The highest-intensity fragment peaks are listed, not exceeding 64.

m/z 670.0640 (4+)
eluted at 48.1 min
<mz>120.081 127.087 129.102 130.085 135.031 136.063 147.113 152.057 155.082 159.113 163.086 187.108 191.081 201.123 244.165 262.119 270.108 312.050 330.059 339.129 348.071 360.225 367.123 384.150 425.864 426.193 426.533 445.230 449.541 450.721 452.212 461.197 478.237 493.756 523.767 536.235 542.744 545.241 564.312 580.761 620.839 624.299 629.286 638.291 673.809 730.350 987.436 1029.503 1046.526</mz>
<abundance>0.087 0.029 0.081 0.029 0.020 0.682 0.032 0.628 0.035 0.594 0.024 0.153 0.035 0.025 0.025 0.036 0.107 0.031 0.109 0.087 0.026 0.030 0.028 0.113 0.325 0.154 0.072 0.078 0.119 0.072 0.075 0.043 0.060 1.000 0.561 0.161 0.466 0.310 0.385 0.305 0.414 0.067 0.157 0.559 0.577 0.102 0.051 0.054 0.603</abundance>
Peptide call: unassigned

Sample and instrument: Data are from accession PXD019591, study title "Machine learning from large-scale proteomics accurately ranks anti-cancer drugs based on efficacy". The origin of the sample is Homo sapiens. Conditions of this sample: material: cancer cell line. Cleavage enzyme: trypsin. The instrument in this experiment was Q Exactive Plus.